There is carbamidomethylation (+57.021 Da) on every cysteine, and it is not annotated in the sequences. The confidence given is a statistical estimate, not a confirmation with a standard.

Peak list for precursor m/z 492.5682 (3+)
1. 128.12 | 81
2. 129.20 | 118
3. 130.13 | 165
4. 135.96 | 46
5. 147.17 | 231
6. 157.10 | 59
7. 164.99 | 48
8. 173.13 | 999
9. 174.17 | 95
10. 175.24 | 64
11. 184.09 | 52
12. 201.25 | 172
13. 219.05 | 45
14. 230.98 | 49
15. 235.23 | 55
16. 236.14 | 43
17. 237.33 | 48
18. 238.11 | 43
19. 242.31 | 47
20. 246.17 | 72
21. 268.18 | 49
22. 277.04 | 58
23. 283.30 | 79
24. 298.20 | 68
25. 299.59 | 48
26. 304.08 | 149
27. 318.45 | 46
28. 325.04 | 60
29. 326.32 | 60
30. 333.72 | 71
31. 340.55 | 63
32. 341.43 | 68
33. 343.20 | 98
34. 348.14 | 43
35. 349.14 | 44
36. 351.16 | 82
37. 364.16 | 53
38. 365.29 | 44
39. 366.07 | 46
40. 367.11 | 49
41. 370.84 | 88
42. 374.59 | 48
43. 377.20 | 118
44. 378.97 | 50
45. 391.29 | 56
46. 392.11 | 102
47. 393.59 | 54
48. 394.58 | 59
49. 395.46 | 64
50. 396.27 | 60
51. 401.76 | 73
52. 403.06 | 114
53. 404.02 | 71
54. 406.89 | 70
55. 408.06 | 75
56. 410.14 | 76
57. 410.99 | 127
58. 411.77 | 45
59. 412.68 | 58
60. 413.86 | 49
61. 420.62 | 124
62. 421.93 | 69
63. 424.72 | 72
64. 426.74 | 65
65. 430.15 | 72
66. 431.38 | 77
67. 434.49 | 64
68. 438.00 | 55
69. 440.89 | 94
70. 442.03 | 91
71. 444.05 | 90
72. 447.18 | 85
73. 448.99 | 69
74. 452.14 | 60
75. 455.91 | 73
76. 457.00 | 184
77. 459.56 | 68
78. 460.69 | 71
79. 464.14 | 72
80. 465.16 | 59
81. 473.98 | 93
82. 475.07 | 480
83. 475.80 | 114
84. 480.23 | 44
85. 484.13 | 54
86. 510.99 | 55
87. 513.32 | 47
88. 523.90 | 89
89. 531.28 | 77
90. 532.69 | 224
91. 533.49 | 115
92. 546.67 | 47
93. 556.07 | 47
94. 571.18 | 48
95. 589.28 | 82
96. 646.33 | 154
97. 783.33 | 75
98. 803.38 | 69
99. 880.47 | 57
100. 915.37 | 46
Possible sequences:
* SLLDS[+79.9663]PHDTSPVK, 0.99
Theoretical neutral mass: 1474.6705 Da | Mass error: +8.3 ppm | Share of listed intensity explained: 37% | Cleavages seen: 9 of 12 | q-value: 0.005 | From protein: Metallothionein expression activator (ACE2, P21192) | Residues: 705-717 | Taxon: Saccharomyces cerevisiae | Precursor neutral mass: 1474.683 Da | Residues whose order the peaks leave open: S1-L2, L3-S5
Peaks accounted for:
* 129.20 = y1-H2O
* 130.13 = y1-NH3
* 147.17 = y1
* 173.13 = a2
* 201.25 = b2
* 246.17 = y2
* 343.20 = y3
* 392.11 = y7 2+
* 440.89 = y8 2+
* 475.07 = b9-H3PO4 2+
* 523.90 = b9 2+
* 531.28 = y5
* 532.69 = y10-H3PO4 2+
* 589.28 = y11-H3PO4 2+
* 646.33 = y6
* 783.33 = y7
* 880.47 = y8

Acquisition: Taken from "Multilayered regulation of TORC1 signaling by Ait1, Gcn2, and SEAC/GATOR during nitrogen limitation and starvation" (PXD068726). Sample source (organism): Saccharomyces cerevisiae. Proteins reduced/alkylated (TCEP, iodoacetamide), digested with LysC then trypsin, C18 desalted, phosphopeptides enriched with Ti(IV)-IMAC (flow-through kept for total protein); label-free LC-MS/MS on Orbitrap Fusion Lumos. The digesting enzyme was trypsin. The mass spectrometer used for acquisition was Orbitrap Fusion Lumos. MS2 resolution: low (0.5 m/z tolerance).